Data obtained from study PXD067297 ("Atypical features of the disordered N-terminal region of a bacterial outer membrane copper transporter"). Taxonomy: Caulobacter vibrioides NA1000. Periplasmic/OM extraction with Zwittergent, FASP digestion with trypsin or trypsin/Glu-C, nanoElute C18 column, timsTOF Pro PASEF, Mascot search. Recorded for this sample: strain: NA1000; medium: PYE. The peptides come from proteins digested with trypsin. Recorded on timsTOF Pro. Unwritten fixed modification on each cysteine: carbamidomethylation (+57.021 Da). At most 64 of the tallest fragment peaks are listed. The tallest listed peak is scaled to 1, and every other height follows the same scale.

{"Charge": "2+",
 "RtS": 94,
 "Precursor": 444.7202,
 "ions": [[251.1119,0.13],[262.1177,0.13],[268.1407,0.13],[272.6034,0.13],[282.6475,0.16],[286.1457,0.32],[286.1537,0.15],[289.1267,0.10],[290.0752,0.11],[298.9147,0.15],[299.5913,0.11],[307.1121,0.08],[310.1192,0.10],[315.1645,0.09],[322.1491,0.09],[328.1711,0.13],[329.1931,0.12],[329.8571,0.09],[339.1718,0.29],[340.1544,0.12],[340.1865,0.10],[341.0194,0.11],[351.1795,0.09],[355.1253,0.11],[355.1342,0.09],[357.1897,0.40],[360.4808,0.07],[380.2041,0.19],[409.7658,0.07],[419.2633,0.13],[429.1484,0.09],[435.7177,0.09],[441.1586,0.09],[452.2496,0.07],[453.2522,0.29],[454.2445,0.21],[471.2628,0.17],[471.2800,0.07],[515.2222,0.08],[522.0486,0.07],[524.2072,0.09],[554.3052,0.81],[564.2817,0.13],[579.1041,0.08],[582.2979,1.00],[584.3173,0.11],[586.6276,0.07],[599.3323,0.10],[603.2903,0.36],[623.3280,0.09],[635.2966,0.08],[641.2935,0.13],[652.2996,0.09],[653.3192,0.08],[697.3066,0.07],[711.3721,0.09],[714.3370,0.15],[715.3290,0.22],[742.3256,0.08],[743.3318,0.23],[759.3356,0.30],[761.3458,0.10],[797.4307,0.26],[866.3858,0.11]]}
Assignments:
268.1407 b2-H2O
282.6475 b5-H2O^2
286.1537 b2
329.1931 a3
339.1718 b3-H2O
357.1897 b3
380.2041 y6^2
435.7177 parent-H2O^2
454.2445 b4
515.2222 y4-NH3
554.3052 a5
564.2817 b5-H2O
582.2979 b5
603.2903 y5
714.3370 a6
742.3256 b6
Sequence: ERAPQCK
Estimated probability: 0.99
PTMs: only the fixed ones
Chemical formula: C35H61N13O12S
Theoretical neutral mass: 887.4283 Da
Cleavages seen: 6 of 6
Taxon: Caulobacter vibrioides
Order taken from the database: none